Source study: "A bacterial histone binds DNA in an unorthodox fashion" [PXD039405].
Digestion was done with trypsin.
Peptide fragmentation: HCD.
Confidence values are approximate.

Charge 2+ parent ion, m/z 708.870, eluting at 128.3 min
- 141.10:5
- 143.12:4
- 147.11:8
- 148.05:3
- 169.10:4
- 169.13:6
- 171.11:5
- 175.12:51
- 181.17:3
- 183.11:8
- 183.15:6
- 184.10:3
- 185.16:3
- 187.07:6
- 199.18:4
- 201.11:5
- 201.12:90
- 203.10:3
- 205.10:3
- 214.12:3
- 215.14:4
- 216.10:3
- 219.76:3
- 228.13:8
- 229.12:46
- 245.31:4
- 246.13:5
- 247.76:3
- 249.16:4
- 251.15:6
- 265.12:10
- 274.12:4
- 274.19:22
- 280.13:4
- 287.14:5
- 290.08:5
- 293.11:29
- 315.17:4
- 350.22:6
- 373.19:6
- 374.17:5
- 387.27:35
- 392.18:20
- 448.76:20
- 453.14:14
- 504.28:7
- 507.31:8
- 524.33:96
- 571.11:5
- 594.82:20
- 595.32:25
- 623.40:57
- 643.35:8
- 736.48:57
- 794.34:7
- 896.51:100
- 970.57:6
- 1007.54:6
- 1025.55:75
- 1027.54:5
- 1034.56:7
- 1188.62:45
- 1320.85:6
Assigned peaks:
175.12	y1
201.12	a2
229.12	b2
246.13	C[Carbamidomethyl]L-28 internal
251.15	HL internal
265.12	YE-28 internal
274.12	C[Carbamidomethyl]L internal
274.19	y2
290.08	EC[Carbamidomethyl] internal
293.11	YE internal
350.22	LVH internal
373.19	C[Carbamidomethyl]LV internal
374.17	b3-18
387.27	y3
392.18	b3
448.76	y7(2+)
453.14	YEC[Carbamidomethyl] internal
504.28	y8-18(2+)
507.31	y4-17
524.33	y4
594.82	y9(2+)
595.32	y9(2+) iso1
623.40	y5
736.48	y6
794.34	b6
896.51	y7
1007.54	y8-18
1025.55	y8
1188.62	y9
Best hit: DLYEC[Carbamidomethyl]LVHLVR
Posterior probability: 0.99
Mods: carbamidomethylation on C5 | Calculated monoisotopic mass: 1415.7231 Da | Matched intensity: 84% | Protein match: histidine kinase (B9G79_15510, A0A1Z3NBM1) | Order not fixed by the main ion series: D1-L2